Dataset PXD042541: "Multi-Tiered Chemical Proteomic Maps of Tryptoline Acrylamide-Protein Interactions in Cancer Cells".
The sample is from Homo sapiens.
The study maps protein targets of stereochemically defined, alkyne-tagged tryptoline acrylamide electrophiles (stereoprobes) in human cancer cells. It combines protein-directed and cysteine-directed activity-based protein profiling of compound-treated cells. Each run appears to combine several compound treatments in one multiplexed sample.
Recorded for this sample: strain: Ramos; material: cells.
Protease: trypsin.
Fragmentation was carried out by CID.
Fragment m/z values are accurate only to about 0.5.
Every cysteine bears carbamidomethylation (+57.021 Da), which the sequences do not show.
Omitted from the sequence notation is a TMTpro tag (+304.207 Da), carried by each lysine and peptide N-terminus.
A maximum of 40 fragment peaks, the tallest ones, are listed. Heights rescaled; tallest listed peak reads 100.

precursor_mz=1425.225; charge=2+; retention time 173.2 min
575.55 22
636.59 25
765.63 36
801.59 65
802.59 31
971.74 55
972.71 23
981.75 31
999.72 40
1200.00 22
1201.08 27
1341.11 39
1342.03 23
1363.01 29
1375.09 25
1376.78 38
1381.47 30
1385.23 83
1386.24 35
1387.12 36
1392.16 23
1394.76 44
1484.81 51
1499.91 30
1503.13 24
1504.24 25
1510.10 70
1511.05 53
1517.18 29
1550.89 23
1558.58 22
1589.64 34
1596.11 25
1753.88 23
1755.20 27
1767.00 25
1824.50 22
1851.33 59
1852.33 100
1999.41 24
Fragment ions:
y5 575.55
y7 801.59
y9 971.74
y11 1200.00
y12 1363.01
y13 1510.10
y15 1753.88
y16 1851.33
b3 636.59
b4 765.63
b6 999.72
b9 1341.11
b6-H2O 981.75
y7 13C 802.59
y9 13C 972.71
b9 13C 1342.03
y13 13C 1511.05
Candidate: ALFESFPEDFYVEGLPEGVPFR
Estimated confidence: 0.90
Also possible: none found
Formula: C130[13C]7H194N26[15N]2O38
Share of listed intensity explained: 45%
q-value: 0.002
Precursor neutral mass: 2848.435 Da
Residues the ladder does not order: A1-F3, S5-F6, E8-D9, V12-E13, G14-L15, P16-E17, G18-R22